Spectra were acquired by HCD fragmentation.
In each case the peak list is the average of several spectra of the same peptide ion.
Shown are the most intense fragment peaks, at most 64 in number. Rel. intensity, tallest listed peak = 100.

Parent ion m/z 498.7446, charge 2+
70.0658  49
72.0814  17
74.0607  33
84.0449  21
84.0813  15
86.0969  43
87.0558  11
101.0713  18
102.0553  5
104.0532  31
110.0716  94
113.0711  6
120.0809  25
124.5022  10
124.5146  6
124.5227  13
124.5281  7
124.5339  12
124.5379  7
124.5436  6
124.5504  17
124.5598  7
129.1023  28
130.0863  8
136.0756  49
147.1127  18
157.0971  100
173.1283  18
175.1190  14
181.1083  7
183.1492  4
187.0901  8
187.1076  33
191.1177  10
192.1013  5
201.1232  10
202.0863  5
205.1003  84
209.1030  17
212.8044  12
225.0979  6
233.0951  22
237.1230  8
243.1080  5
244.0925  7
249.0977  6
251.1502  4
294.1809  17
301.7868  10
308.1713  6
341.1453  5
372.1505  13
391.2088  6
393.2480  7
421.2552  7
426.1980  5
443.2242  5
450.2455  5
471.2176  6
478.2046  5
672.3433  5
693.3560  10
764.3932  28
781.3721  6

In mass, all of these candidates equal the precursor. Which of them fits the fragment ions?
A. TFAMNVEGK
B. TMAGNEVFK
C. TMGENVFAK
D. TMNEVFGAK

B

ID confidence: confident, 99%
Assigned peaks:
| m/z | ion |
|---|---|
| 72.0814 | immonium V |
| 74.0607 | a1+ |
| 84.0449 | immonium E-H2O |
| 84.0813 | immonium K-NH3 |
| 87.0558 | immonium N |
| 102.0553 | immonium E |
| 104.0532 | immonium M |
| 120.0809 | immonium F |
| 129.1023 | y1-H2O+ |
| 130.0863 | y1-NH3+ |
| 147.1127 | y1+ |
| 205.1003 | a2+ |
| 233.0951 | b2+ |
| 243.1080 | AGN internal |
| 294.1809 | y2+ |
| 372.1505 | AGNE internal |
| 393.2480 | y3+ |
| 693.3560 | y6+ |
| 764.3932 | y7+ |